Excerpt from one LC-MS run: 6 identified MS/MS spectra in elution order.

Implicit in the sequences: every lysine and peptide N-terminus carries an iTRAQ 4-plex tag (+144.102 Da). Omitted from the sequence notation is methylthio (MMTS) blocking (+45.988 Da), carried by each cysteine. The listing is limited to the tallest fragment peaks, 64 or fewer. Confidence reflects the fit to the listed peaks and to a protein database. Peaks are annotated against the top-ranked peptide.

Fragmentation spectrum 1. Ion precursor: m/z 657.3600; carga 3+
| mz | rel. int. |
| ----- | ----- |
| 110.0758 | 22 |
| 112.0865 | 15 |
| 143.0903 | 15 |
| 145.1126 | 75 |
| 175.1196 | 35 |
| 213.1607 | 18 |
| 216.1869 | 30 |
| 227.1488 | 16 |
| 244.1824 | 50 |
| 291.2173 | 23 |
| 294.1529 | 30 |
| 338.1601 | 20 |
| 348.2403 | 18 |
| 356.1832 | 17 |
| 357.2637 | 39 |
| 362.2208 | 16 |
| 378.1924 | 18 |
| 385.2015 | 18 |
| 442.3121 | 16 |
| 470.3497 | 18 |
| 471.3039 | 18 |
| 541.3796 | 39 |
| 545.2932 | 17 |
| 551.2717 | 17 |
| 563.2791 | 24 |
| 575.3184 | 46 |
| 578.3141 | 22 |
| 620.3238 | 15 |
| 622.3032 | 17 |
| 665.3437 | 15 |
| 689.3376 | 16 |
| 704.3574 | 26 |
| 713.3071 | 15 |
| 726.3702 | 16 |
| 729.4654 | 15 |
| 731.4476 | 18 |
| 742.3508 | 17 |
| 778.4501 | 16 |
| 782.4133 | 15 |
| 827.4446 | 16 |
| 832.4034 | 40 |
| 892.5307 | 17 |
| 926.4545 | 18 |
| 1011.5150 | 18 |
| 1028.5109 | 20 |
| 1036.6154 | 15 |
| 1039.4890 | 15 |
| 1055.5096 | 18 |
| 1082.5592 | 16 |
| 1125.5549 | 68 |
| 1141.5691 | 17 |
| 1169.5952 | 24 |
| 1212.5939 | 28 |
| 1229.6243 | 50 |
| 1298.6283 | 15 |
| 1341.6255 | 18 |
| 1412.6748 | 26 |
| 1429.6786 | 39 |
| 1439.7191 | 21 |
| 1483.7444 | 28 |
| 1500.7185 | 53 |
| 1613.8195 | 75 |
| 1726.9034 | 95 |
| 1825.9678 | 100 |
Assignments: 112.0865 Imm-R-NH3 | 175.1196 y_1 | 216.1869 a_1 | 244.1824 b_1 | 357.2637 b_2 | 470.3497 b_3 | 541.3796 b_4 | 563.2791 y_10-NH3(2+) | 575.3184 y_5 | 704.3574 y_6 | 742.3508 y_14-NH3(2+) | 832.4034 y_7 | 1028.5109 y_9-NH3 | 1125.5549 y_10-NH3 | 1212.5939 y_11-NH3 | 1229.6243 y_11 | 1341.6255 y_12-NH3 | 1412.6748 y_13-NH3 | 1429.6786 y_13 | 1500.7185 y_14 | 1613.8195 y_15 | 1726.9034 y_16
Matches:
1) VILAAESPGRQEALSER 99%
Chemical formula: C81[13C]3H144N25[15N]O28
Theoretical neutral mass: 1969.0714 Da
Matched intensity: 49%
Protein: Transcription-repair-coupling factor (mfd, A0A2W1K7B8)
Species: Acidithiobacillus ferrooxidans

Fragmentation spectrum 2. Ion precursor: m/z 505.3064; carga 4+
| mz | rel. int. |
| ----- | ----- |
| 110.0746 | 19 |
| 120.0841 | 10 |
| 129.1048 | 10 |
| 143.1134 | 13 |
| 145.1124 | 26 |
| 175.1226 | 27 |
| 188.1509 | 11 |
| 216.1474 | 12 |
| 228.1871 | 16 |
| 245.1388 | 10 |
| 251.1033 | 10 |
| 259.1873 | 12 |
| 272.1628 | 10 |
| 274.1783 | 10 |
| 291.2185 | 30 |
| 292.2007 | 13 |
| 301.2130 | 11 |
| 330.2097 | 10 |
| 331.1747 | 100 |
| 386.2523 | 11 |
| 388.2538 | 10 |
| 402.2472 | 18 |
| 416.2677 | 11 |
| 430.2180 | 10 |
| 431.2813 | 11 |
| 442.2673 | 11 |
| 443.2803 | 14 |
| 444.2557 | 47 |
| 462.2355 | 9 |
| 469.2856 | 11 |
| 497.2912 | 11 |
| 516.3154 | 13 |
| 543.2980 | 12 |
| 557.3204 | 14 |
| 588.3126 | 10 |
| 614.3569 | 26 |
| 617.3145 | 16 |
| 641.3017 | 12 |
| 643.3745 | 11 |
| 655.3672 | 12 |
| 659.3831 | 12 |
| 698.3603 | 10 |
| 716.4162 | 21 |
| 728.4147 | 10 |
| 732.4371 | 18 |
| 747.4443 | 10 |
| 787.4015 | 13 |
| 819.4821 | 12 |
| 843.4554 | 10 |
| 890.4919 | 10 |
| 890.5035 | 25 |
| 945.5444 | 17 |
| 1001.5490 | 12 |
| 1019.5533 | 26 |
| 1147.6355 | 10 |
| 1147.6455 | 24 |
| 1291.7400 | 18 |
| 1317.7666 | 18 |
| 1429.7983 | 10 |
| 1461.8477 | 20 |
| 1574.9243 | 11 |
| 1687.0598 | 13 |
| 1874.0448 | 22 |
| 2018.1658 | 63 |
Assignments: 188.1509 a_1 | 216.1474 b_1 | 331.1747 b_2 | 416.2677 a_3 | 444.2557 b_3 | 614.3569 b_5 | 732.4371 y_5 | 819.4821 y_6 | 890.5035 y_7 | 1001.5490 y_8-H2O | 1019.5533 y_8 | 1291.7400 y_9 | 1461.8477 y_11 | 1574.9243 y_12 | 2018.1658 prec
Matches:
1) ADIIGIKEASGKVER 99%
Chemical formula: C80[13C]9H156N23[15N]3O26
Theoretical neutral mass: 2017.1897 Da
Matched intensity: 38%
Protein: 4-hydroxy-tetrahydrodipicolinate synthase (dapA, B5ELM5)
Species: Acidithiobacillus ferrooxidans

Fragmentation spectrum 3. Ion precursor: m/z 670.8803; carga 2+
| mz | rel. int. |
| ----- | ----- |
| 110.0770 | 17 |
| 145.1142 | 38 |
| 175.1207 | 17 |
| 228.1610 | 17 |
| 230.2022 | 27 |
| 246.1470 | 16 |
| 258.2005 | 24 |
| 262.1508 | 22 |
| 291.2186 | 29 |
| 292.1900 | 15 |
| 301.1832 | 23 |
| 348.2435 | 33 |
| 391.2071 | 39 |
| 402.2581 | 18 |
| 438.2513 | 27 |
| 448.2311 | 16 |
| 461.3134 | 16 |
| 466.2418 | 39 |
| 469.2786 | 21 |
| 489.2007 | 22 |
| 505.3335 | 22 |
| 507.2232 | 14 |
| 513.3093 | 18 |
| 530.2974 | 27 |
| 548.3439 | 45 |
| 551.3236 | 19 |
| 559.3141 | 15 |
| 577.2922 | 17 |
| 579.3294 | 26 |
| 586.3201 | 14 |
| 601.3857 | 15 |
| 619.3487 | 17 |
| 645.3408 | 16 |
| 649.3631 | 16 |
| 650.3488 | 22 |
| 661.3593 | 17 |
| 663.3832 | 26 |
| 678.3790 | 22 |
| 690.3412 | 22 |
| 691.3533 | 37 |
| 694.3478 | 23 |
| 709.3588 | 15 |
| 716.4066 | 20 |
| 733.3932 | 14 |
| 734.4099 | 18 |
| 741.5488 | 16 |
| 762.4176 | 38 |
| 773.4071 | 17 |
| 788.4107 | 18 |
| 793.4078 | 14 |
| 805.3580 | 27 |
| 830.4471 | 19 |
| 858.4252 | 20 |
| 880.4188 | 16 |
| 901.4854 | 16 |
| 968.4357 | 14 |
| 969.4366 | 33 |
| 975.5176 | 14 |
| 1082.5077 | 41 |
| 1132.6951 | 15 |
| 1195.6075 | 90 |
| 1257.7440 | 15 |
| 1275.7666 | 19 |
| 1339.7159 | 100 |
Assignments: 291.2186 y_1 | 438.2513 a_3 | 448.2311 b_3-H2O | 461.3134 y_3 | 466.2418 b_3 | 548.3439 y_4 | 579.3294 b_4 | 663.3832 y_5 | 793.4078 b_6 | 975.5176 b_8-H2O
Matches:
1) SSFLVDSLGK 99%
Chemical formula: C55[13C]6H101N13[15N]2O18
Theoretical neutral mass: 1339.7591 Da
Matched intensity: 16%

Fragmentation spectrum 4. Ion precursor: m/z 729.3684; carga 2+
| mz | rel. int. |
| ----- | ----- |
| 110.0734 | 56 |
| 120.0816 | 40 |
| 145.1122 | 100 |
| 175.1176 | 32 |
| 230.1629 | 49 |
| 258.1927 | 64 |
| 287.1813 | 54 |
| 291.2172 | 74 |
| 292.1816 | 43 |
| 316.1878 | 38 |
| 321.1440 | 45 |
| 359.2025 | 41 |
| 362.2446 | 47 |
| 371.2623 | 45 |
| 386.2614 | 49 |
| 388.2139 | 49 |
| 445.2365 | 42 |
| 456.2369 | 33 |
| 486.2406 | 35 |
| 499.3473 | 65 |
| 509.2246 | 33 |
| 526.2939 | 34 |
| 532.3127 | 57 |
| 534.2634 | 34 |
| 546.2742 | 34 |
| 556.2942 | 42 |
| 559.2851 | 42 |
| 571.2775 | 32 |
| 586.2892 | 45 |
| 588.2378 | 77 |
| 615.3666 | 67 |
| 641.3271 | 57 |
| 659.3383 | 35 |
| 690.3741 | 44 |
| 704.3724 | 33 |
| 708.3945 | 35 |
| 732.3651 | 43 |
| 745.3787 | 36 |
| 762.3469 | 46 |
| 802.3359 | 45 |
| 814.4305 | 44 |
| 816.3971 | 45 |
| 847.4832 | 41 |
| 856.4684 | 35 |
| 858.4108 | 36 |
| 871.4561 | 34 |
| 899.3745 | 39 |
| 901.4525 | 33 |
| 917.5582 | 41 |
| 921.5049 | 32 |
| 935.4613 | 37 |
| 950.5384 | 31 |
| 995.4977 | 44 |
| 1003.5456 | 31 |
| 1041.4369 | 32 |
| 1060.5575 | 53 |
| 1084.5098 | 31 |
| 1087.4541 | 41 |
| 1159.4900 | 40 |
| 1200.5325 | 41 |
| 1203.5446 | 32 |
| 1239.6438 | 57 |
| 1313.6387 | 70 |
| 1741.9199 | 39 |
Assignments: 175.1176 y_1 | 258.1927 b_1 | 588.2378 y_4 | 802.3359 y_6 | 1087.4541 y_9 | 1200.5325 y_10
Matches:
1) IIVADVDTCYR 90%
Chemical formula: C60[13C]3H104N15[15N]O19S2
Theoretical neutral mass: 1456.7176 Da
Matched intensity: 11%
Protein: Bifunctional (P)ppGpp synthetase/guanosine-3',5'-bis(Diphosphate) 3'-pyrophosphohydrolase (DN052_05465, A0A2W1K7E1)
Species: Acidithiobacillus ferrooxidans

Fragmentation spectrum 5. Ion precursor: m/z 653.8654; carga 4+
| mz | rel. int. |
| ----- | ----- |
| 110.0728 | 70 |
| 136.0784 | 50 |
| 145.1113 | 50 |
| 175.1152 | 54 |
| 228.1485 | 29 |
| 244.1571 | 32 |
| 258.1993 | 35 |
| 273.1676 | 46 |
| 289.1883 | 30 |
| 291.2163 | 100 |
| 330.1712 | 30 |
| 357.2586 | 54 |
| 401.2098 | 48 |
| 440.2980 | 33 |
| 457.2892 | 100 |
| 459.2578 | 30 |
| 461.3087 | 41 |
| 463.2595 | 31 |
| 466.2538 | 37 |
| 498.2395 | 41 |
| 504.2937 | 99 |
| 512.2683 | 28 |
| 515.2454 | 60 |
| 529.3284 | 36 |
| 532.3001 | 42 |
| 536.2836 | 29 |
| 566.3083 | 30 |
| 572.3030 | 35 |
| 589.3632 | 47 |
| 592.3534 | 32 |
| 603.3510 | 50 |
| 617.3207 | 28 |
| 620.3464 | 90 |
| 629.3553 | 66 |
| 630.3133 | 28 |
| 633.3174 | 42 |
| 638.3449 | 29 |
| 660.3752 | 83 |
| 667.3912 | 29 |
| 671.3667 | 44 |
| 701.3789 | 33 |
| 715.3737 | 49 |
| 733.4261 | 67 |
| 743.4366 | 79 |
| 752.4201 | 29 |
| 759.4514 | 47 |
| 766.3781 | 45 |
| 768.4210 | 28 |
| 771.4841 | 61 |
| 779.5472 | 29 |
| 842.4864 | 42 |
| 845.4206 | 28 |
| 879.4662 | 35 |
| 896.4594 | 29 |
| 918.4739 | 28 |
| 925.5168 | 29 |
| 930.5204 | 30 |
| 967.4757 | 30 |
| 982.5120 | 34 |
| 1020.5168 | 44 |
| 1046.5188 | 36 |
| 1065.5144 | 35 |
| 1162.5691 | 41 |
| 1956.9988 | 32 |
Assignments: 291.2163 y_1 | 357.2586 b_2 | 440.2980 b_3-CH4SO | 461.3087 y_3 | 504.2937 b_3 | 589.3632 y_5 | 592.3534 y_10(2+) | 603.3510 b_4 | 660.3752 b_5 | 701.3789 y_6-NH3 | 759.4514 b_6 | 1046.5188 b_9
Matches:
1) VLM[+15.9949]VGVGDDVQVGRPLVEGAAVK 90%
Chemical formula: C109[13C]6H198N30[15N]2O34S
Theoretical neutral mass: 2611.4611 Da
Matched intensity: 23%
Protein: Large ribosomal subunit protein bL21 (rplU, B5ELU4)
Species: Acidithiobacillus ferrooxidans

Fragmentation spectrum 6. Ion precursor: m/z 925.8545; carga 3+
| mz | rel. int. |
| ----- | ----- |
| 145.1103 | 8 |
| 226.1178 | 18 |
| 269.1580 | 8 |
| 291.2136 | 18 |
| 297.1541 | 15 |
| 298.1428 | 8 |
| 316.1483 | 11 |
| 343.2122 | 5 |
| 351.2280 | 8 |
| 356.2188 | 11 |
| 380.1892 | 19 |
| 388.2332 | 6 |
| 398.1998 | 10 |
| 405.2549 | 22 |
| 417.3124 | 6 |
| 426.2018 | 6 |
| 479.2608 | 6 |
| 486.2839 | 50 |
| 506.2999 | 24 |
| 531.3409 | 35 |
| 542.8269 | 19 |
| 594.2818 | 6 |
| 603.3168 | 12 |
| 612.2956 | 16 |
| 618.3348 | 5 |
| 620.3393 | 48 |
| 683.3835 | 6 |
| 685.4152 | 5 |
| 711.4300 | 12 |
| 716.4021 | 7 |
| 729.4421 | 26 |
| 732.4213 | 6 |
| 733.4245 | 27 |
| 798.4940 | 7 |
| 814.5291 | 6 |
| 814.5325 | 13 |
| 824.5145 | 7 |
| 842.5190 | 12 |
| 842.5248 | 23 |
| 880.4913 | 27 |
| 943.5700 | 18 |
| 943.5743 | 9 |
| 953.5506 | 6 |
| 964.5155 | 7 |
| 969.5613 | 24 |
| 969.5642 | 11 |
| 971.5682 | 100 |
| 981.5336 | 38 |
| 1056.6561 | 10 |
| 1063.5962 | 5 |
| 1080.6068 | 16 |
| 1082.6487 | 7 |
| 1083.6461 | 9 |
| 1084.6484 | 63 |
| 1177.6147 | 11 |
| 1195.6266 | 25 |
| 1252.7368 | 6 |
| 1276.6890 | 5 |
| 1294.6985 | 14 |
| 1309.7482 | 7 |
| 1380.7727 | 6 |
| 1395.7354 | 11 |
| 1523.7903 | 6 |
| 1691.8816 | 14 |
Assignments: 226.1178 int PAG | 291.2136 y_1 | 297.1541 int PAGA | 316.1483 int TVD | 356.2188 b_4-H2O(2+) | 388.2332 y_2-NH3 | 398.1998 int PAGAT | 405.2549 y_2 | 486.2839 b_6(2+) | 506.2999 y_3 | 531.3409 b_2 | 542.8269 b_7(2+) | 603.3168 y_4-NH3 | 620.3393 y_4 | 711.4300 b_4-H2O | 716.4021 y_5-NH3 | 729.4421 b_4 | 732.4213 b_12-H2O(2+) | 733.4245 y_5 | 814.5291 a_5 | 824.5145 b_5-H2O | 842.5248 b_5 | 880.4913 y_6 | 943.5700 a_6 | 953.5506 b_6-H2O | 964.5155 y_7-NH3 | 971.5682 b_6 | 981.5336 y_7 | 1056.6561 a_7 | 1063.5962 y_8-NH3 | 1080.6068 y_8 | 1084.6484 b_7 | 1177.6147 y_9-H2O | 1195.6266 y_9 | 1252.7368 b_9 | 1276.6890 y_10-H2O | 1294.6985 y_10 | 1309.7482 b_10 | 1380.7727 b_11 | 1395.7354 y_11 | 1523.7903 y_13 | 1691.8816 y_15
Matches:
1) KNPTLEIPAGATVDVTFINTNK 99%
Chemical formula: C116[13C]9H207N30[15N]3O37
Theoretical neutral mass: 2774.5544 Da
Matched intensity: 80%
Protein: Rusticyanin (rus, B7JAQ0)
Species: Acidithiobacillus ferrooxidans

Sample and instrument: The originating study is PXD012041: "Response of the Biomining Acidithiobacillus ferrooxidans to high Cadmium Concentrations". Sample species: Acidithiobacillus ferrooxidans ATCC 53993. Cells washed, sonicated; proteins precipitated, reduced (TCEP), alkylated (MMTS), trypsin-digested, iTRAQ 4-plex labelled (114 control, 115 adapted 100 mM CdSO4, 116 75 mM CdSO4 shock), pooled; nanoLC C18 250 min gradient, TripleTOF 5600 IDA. Sample details: strain: ATCC 53993; material: cells; itraq mix: control (114), adapted to 100 mM CdSO4 (115), 60 min shock in 75 mM CdSO4 (116). The sample was digested using trypsin. Mass spectrometer: TripleTOF 5600.